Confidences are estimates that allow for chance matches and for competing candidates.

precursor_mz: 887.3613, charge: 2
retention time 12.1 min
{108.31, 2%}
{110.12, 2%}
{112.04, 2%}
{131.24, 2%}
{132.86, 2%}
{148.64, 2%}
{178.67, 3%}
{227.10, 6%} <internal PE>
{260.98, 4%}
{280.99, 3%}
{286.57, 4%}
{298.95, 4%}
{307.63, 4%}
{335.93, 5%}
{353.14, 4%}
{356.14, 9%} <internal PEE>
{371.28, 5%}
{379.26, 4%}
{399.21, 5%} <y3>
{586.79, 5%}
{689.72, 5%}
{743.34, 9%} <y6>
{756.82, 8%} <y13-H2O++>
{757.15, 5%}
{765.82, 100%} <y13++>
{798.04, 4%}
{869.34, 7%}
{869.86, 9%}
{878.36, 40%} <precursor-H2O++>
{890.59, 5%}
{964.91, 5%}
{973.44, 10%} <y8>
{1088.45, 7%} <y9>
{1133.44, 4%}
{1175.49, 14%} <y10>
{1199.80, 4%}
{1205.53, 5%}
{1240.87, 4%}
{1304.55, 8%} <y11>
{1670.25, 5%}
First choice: ENPEESDTETQDHSR, 99%
Elemental formula: C68H104N22O34
Calculated mass: 1772.7085 Da
Explained intensity: 64%

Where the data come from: Recorded for this sample: run type: standard. Fragmented using HCD. Sample: chemically synthesised peptides.